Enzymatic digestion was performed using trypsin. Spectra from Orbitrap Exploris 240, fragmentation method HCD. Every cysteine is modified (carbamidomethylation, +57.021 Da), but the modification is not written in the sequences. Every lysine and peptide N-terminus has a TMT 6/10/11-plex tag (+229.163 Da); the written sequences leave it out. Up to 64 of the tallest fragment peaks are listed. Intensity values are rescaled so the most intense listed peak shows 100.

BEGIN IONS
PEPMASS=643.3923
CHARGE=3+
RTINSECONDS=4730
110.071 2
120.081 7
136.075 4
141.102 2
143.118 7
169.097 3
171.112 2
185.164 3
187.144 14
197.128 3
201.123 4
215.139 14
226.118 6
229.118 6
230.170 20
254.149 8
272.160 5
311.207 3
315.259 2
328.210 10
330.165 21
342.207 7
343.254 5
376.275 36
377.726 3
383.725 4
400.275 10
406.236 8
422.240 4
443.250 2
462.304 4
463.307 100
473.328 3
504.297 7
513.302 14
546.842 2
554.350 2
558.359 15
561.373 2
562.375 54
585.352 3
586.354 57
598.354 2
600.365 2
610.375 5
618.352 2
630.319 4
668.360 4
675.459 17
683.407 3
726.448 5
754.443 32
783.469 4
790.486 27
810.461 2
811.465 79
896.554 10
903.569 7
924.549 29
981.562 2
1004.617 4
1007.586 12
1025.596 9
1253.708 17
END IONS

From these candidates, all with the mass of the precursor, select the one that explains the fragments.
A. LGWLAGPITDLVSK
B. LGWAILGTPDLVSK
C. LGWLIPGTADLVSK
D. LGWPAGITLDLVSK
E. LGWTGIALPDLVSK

Answer: D

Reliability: 99%
Peak labels: y1 = 376.275, y2 = 463.307, y3 = 562.375, y4 = 675.459, y5 = 790.486, y6 = 903.569, y7 = 1004.617, b1 = 343.254, b2 = 400.275, b3 = 586.354, b4 = 683.407, b5 = 754.443, b6 = 811.465, b7 = 924.549, b8 = 1025.596, b10 = 1253.708, b8-H2O = 1007.586, a1 = 315.259, a3 = 558.359, a5 = 726.448, a6 = 783.469, a7 = 896.554, PA-CO internal = 141.102, GI-CO internal = 143.118, PA internal = 169.097, GI internal = 171.112, IT-CO internal = 187.144, IT-H2O internal = 197.128, LD-CO internal = 201.123, IT internal = 215.139, PAG internal = 226.118, LD internal = 229.118, GIT-H2O internal = 254.149, GIT internal = 272.160, TLD internal = 330.165, ITLD internal = 443.250, whole tag = 230.170